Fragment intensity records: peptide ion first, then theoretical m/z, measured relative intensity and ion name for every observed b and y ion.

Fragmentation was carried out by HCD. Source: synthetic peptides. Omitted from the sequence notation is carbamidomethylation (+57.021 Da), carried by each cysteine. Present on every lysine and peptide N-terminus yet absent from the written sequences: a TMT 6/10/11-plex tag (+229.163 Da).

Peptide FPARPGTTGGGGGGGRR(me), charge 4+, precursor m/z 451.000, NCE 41
-----
	189.135; 78 [y1]
	230.143; 4 [y4 2+]
	258.654; 6 [y5 2+]
	287.164; 4 [y6 2+]
	315.675; 5 [y7 2+]
	316.165; 3 [y11 3+]
	344.186; 11 [y8 2+]
	351.218; 20 [b4 2+]
	372.697; 32 [y9 2+]
	377.239; 100 [b1]
	423.220; 28 [y10 2+]
	428.256; 4 [b6 2+]
	473.744; 12 [y11 2+]
	474.291; 7 [b2]
	475.587; 41 [y16 3+]
	478.779; 12 [b7 2+]
	502.255; 27 [y12 2+]
	545.328; 24 [b3]
	550.781; 47 [y13 2+]
	557.814; 13 [b9 2+]
	586.325; 11 [b10 2+]
	614.835; 9 [b11 2+]
	630.343; 6 [y7]
	664.351; 4 [y15 2+]
	712.877; 14 [y16 2+]
	744.386; 9 [y9]
-----

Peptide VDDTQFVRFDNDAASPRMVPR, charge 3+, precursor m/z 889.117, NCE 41
-----
	175.119; 80 [y1]
	272.172; 55 [y2]
	329.239; 27 [b1]
	371.240; 14 [y3]
	378.221; 5 [y6 2+]
	444.266; 55 [b2]
	457.255; 5 [y8 2+]
	492.774; 57 [y9 2+]
	502.281; 26 [y4]
	559.292; 100 [b3]
	595.822; 12 [b8 2+]
	607.309; 19 [y11 2+]
	660.340; 31 [b4]
	726.870; 40 [b10 2+]
	755.435; 6 [y6]
	783.891; 11 [b11 2+]
	788.399; 64 [b5]
	841.405; 54 [b12 2+]
	876.923; 9 [b13 2+]
	912.442; 9 [b14 2+]
	935.467; 35 [b6]
	955.958; 11 [b15 2+]
	984.541; 19 [y9]
	1034.536; 15 [b7]
	1054.029; 8 [y18 2+]
	1082.535; 7 [b17 2+]
-----

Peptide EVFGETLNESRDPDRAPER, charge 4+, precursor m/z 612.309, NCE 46
-----
	175.119; 79 [y1]
	304.162; 5 [y2]
	314.680; 52 [y5 2+]
	359.213; 70 [b1]
	372.193; 5 [y6 2+]
	400.202; 2 [y10 3+]
	401.214; 27 [y3]
	420.720; 100 [y7 2+]
	458.281; 58 [b2]
	472.251; 39 [y4]
	478.233; 2 [y8 2+]
	605.350; 29 [b3]
	628.353; 4 [y5]
	662.371; 35 [b4]
	746.386; 4 [b11 2+]
	791.414; 31 [b5]
	803.899; 7 [b12 2+]
	840.432; 3 [y7]
	892.461; 12 [b6]
	1005.545; 2 [b7]
	1119.588; 2 [b8]
	1335.663; 1 [b10]
-----

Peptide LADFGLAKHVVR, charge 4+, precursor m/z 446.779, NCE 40
-----
	175.119; 31 [y1]
	255.661; 6 [y4 2+]
	274.187; 12 [y2]
	343.254; 28 [b1]
	373.256; 13 [y3]
	414.291; 25 [b2]
	434.290; 9 [y5 2+]
	469.809; 22 [y6 2+]
	510.315; 12 [y4]
	526.351; 6 [y7 2+]
	529.318; 100 [b3]
	554.861; 14 [y8 2+]
	628.395; 3 [y9 2+]
	676.387; 9 [b4]
	706.427; 2 [b9 2+]
	733.408; 24 [b5]
	846.492; 3 [b6]
-----

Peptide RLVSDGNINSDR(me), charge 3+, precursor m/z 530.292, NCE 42
-----
	189.135; 100 [y1]
	193.639; 21 [b1 2+]
	250.181; 8 [b2 2+]
	299.716; 4 [b3 2+]
	304.162; 5 [y2]
	343.232; 10 [b4 2+]
	386.271; 7 [b1]
	391.194; 24 [y3]
	400.745; 100 [b5 2+]
	429.256; 15 [b6 2+]
	486.277; 60 [b7 2+]
	499.355; 2 [b2]
	505.237; 63 [y4]
	542.819; 9 [b8 2+]
	598.424; 3 [b3]
	599.841; 9 [b9 2+]
	618.321; 17 [y5]
	643.357; 6 [b10 2+]
	700.870; 7 [b11 2+]
	732.363; 7 [y6]
	789.385; 30 [y7]
	800.483; 11 [b5]
	857.504; 8 [b6]
	904.412; 4 [y8]
	971.547; 21 [b7]
	991.444; 5 [y9]
	1090.512; 2 [y10]
	1203.596; 2 [y11]
-----

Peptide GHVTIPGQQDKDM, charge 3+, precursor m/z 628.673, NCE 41
-----
	150.058; 5 [y1]
	212.629; 12 [b2 2+]
	262.163; 11 [b3 2+]
	265.085; 2 [y2]
	287.192; 13 [b1]
	312.687; 34 [b4 2+]
	424.251; 100 [b2]
	523.319; 47 [b3]
	574.284; 6 [y8 2+]
	622.343; 30 [y3]
	624.367; 73 [b4]
	737.370; 12 [y4]
	737.451; 8 [b5]
	865.429; 13 [y5]
	993.487; 3 [y6]
	1050.509; 11 [y7]
	1147.562; 8 [y8]
-----

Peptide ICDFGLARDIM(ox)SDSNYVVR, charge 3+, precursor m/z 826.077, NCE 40
-----
	175.119; 96 [y1]
	274.187; 11 [y2]
	343.254; 39 [b1]
	373.256; 8 [y3]
	503.285; 11 [b2]
	536.319; 8 [y4]
	581.816; 11 [b8 2+]
	618.312; 100 [b3]
	639.329; 26 [b9 2+]
	650.362; 12 [y5]
	695.871; 12 [b10 2+]
	737.394; 95 [y6]
	765.380; 17 [b4]
	769.389; 4 [b11 2+]
	812.905; 5 [b12 2+]
	822.402; 69 [b5]
	852.421; 24 [y7]
	870.418; 12 [b13 2+]
	929.959; 4 [y16 2+]
	935.486; 28 [b6]
	939.453; 65 [y8]
	970.956; 13 [b15 2+]
	1006.523; 29 [b7]
-----

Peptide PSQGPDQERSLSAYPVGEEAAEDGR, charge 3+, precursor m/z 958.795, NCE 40
-----
	175.119; 19 [y1]
	232.140; 100 [y2]
	347.167; 14 [y3]
	414.255; 9 [b2]
	476.210; 4 [y4]
	542.314; 13 [b3]
	547.247; 3 [y5]
	599.335; 11 [b4]
	612.812; 4 [b9 2+]
	618.284; 14 [y6]
	656.328; 7 [b10 2+]
	747.327; 9 [y7]
	756.386; 7 [b12 2+]
	791.905; 8 [b13 2+]
	811.415; 23 [b6]
	873.436; 9 [b14 2+]
	933.391; 17 [y9]
	939.473; 6 [b7]
	1032.459; 9 [y10]
	1064.529; 4 [b18 2+]
	1068.516; 6 [b8]
	1129.512; 30 [y11]
	1292.575; 3 [y12]
	1363.612; 3 [y13]
-----

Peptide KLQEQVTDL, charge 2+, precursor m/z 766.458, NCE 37
-----
	132.102; 1 [y1]
	247.129; 5 [y2]
	348.177; 2 [y3]
	479.310; 33 [b4 2+]
	543.340; 100 [b5 2+]
	587.428; 7 [b1]
	592.874; 32 [b6 2+]
	643.398; 15 [b7 2+]
	700.911; 38 [b8 2+]
	828.571; 4 [b3]
	957.613; 5 [b4]
	1085.672; 7 [b5]
	1184.740; 2 [b6]
-----

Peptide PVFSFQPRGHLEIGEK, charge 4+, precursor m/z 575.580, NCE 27
-----
	281.674; 1 [y3 2+]
	338.216; 6 [y4 2+]
	376.276; 12 [y1]
	461.589; 4 [b10 3+]
	499.284; 6 [b11 3+]
	505.318; 10 [y2]
	542.298; 73 [b12 3+]
	562.340; 51 [y3]
	573.360; 1 [b3]
	576.319; 100 [y13 3+]
	579.993; 20 [b13 3+]
	599.000; 9 [b14 3+]
	642.014; 4 [b15 3+]
	660.392; 2 [b4]
	675.424; 16 [y4]
	682.896; 5 [y10 2+]
	691.880; 27 [b10 2+]
	748.422; 7 [b11 2+]
	804.466; 3 [y5]
	807.460; 1 [b5]
	812.943; 24 [b12 2+]
	869.486; 1 [b13 2+]
-----

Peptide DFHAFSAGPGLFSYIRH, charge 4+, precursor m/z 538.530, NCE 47
-----
	156.077; 29 [y1]
	294.666; 2 [y4 2+]
	312.178; 8 [y2]
	315.166; 100 [b3 2+]
	338.182; 1 [y5 2+]
	345.197; 33 [b1]
	350.684; 64 [b4 2+]
	424.219; 20 [b5 2+]
	425.262; 12 [y3]
	467.735; 23 [b6 2+]
	492.266; 45 [b2]
	503.253; 7 [b7 2+]
	531.764; 25 [b8 2+]
	580.290; 2 [b9 2+]
	588.325; 11 [y4]
	608.801; 3 [b10 2+]
	629.324; 30 [b3]
	675.357; 23 [y5]
	700.362; 18 [b4]
	822.426; 9 [y6]
	847.430; 5 [b5]
	934.462; 2 [b6]
	992.531; 2 [y8]
	1005.499; 1 [b7]
	1062.521; 3 [b8]
-----